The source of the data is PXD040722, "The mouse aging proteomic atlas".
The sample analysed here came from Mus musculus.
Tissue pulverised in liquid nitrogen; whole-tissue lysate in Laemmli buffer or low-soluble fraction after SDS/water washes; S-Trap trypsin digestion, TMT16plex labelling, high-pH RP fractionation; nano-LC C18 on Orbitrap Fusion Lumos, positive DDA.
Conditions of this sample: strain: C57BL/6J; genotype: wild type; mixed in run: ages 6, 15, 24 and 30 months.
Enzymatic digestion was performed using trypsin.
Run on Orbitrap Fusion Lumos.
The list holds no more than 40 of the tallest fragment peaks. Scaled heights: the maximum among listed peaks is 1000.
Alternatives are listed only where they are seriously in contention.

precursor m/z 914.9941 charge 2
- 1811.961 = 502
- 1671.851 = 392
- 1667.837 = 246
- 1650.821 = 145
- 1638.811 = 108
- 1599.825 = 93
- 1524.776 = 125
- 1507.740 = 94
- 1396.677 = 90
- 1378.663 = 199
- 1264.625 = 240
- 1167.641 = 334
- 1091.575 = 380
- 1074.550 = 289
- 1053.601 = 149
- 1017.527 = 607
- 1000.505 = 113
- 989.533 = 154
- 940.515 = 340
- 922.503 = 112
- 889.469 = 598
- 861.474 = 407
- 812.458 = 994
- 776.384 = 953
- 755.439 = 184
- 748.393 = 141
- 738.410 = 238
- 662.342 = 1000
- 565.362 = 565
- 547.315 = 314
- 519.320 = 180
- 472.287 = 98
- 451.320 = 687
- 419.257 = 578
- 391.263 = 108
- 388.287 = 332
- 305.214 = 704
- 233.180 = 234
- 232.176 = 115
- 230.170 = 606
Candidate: (tmtpro)-NQDNLQGW(kyn)NK(tmtpro)
Certainty: very likely, 90%
Lower-ranked matches: -
PTMs: a TMTpro tag on the N-terminus, oxidation to kynurenine on W8 and a TMTpro tag on K10
Precursor mass error: +0.7 ppm
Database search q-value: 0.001
From protein: UMP-CMP kinase (Cmpk1, Q9DBP5)
Residues: 97-106
Order not fixed by the main ion series: none
Labelled peaks:
- 1811.961 = 502 = ?
- 1671.851 = 392 = ?
- 1667.837 = 246 = ?
- 1650.821 = 145 = ?
- 1638.811 = 108 = ?
- 1599.825 = 93 = ?
- 1524.776 = 125 = ?
- 1507.740 = 94 = ?
- 1396.677 = 90 = ?
- 1378.663 = 199 = b9
- 1264.625 = 240 = b8
- 1167.641 = 334 = y7
- 1091.575 = 380 = ?
- 1074.550 = 289 = b7
- 1053.601 = 149 = y6
- 1017.527 = 607 = b6
- 1000.505 = 113 = b6-NH3
- 989.533 = 154 = a6
- 940.515 = 340 = y5
- 922.503 = 112 = ?
- 889.469 = 598 = b5
- 861.474 = 407 = a5
- 812.458 = 994 = y4
- 776.384 = 953 = b4
- 755.439 = 184 = y3
- 748.393 = 141 = a4
- 738.410 = 238 = y3-NH3
- 662.342 = 1000 = b3
- 565.362 = 565 = y2
- 547.315 = 314 = b2
- 519.320 = 180 = a2
- 472.287 = 98 = ?
- 451.320 = 687 = y1
- 419.257 = 578 = b1
- 391.263 = 108 = a1
- 388.287 = 332 = ?
- 305.214 = 704 = intact tag
- 233.180 = 234 = ?
- 232.176 = 115 = ?
- 230.170 = 606 = ?